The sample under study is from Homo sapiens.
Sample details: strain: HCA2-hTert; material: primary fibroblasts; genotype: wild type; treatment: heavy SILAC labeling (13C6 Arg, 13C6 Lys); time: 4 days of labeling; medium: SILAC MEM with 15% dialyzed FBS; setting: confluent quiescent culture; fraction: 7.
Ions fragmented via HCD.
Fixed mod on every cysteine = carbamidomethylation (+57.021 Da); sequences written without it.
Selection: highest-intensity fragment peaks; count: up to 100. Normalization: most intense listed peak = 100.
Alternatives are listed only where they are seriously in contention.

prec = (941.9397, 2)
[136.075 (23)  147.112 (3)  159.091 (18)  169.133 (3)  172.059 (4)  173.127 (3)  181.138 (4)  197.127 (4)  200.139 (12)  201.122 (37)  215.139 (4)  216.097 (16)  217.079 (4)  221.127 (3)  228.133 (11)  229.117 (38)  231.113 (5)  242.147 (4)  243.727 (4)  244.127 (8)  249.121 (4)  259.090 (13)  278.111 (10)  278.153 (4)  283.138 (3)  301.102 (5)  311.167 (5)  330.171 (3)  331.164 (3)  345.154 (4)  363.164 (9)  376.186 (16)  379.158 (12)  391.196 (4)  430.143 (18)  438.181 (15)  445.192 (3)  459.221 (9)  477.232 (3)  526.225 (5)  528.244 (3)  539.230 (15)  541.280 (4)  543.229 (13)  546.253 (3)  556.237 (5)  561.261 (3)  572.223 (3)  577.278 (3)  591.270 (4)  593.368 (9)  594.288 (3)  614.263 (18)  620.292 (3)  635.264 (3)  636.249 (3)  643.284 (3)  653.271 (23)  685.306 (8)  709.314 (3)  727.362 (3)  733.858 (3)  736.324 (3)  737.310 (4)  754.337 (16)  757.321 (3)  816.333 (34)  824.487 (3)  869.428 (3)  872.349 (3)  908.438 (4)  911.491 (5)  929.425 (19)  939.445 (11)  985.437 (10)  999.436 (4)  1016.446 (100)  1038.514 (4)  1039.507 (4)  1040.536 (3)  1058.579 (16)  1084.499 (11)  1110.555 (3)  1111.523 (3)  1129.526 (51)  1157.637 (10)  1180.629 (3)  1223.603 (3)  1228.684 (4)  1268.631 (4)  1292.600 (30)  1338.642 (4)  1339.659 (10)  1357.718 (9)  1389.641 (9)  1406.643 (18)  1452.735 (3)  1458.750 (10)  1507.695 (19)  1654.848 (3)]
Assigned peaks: 147.11 = y1+ +K | 278.15 = y2+ +M | 438.18 = y3+ +C | 539.23 = y4+ +T | 653.27 = y5+ +N | 816.33 = y6+ +Y | 929.43 = y7+ +L | 1016.45 = y8+ +S | 1129.53 = y9+ +I | 1292.60 = y10+ +Y | 1406.64 = y11+ +N | 1507.70 = y12+ +T | 229.12 = b2+ +DL | 376.19 = b3+ +F | 477.23 = b4+ +T | 591.27 = b5+ +N | 754.34 = b6+ +Y | 635.26 = y5-H2O+ | 636.25 = y5-NH3+ | 999.44 = y8-NH3+ | 1111.52 = y9-H2O+ | 459.22 = b4-H2O+ | 736.32 = b6-H2O+ | 737.31 = b6-NH3+ | 201.12 = a2+ | 216.10 = TN internal | 221.13 = FT-CO internal | 231.11 = FT-H2O internal | 249.12 = FT internal | 278.11 = NY internal | 345.15 = FTN-H2O internal | 363.16 = FTN internal | 379.16 = TNY internal | 391.20 = NYI internal | 526.23 = FTNY internal | 136.08 = imm. Y
Candidates:
1. DLFTNYISLYNTCMK - almost certain, 99%
Modified residues: only the fixed ones | Precursor mass error: +0.4 ppm | Cleavages seen: 13 of 14 | Source protein: ER lumen protein-retaining receptor 1 (KDELR1, P24390) | Organism: Homo sapiens